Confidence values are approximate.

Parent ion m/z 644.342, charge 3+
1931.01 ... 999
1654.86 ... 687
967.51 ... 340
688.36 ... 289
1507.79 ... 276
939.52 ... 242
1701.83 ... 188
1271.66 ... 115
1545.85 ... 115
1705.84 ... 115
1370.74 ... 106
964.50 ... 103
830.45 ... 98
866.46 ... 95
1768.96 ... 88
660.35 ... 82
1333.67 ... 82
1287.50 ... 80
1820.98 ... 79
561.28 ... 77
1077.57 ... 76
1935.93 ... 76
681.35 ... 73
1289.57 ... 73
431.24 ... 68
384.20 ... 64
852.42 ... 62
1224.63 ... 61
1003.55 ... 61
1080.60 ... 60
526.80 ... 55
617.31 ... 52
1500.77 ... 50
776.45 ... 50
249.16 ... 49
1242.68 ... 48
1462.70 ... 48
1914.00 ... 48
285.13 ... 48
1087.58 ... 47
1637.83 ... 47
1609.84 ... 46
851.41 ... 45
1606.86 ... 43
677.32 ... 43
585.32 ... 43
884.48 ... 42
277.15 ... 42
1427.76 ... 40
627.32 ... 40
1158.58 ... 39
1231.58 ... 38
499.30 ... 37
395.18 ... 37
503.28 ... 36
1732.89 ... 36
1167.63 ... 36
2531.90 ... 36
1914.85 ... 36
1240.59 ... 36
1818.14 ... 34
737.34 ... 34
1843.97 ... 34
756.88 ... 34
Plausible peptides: {"YLFHVLGHIYWAHFK": "very strong"}
Elemental formula: C99H131N23O18 | Theoretical neutral mass: 1930.0042 Da | Matched intensity: 62% | Backbone bonds with an ion: 12 of 14 | Taxon: Mus musculus | Measured neutral mass: 1930.004 Da
Marked peaks:
1931.01 ... 999 = prec
1654.86 ... 687 = y13
967.51 ... 340 = b8
688.36 ... 289 = y5
1507.79 ... 276 = y12
939.52 ... 242 = a8
1701.83 ... 188 = ?
1271.66 ... 115 = y10
1545.85 ... 115 = ?
1705.84 ... 115 = ?
1370.74 ... 106 = y11
964.50 ... 103 = y7
830.45 ... 98 = b7
866.46 ... 95 = ?
1768.96 ... 88 = ?
660.35 ... 82 = b5
1333.67 ... 82 = ?
1287.50 ... 80 = ?
1820.98 ... 79 = ?
561.28 ... 77 = b4
1077.57 ... 76 = ?
1935.93 ... 76 = ?
681.35 ... 73 = ?
1289.57 ... 73 = ?
431.24 ... 68 = y3
384.20 ... 64 = ?
852.42 ... 62 = ?
1224.63 ... 61 = ?
1003.55 ... 61 = ?
1080.60 ... 60 = b9
526.80 ... 55 = ?
617.31 ... 52 = ?
1500.77 ... 50 = b12
776.45 ... 50 = ?
249.16 ... 49 = a2
1242.68 ... 48 = ?
1462.70 ... 48 = ?
1914.00 ... 48 = ?
285.13 ... 48 = int FH
1087.58 ... 47 = ?
1637.83 ... 47 = b13
1609.84 ... 46 = a13
851.41 ... 45 = ?
1606.86 ... 43 = ?
677.32 ... 43 = ?
585.32 ... 43 = ?
884.48 ... 42 = y14++
277.15 ... 42 = b2
1427.76 ... 40 = ?
627.32 ... 40 = ?
1158.58 ... 39 = y9
1231.58 ... 38 = ?
499.30 ... 37 = ?
395.18 ... 37 = int WAH
503.28 ... 36 = ?
1732.89 ... 36 = ?
1167.63 ... 36 = ?
2531.90 ... 36 = ?
1914.85 ... 36 = ?
1240.59 ... 36 = ?
1818.14 ... 34 = ?
737.34 ... 34 = ?
1843.97 ... 34 = ?
756.88 ... 34 = ?

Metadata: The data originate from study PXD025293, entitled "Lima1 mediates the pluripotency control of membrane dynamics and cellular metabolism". The sample is from Mus musculus. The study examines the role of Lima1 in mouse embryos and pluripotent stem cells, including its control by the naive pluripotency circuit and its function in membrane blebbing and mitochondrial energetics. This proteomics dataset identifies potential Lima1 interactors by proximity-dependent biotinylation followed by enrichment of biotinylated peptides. The digest was prepared with trypsin. Run on timsTOF Pro. Where isotope peaks gave a fragment's charge, it was converted to its singly charged m/z.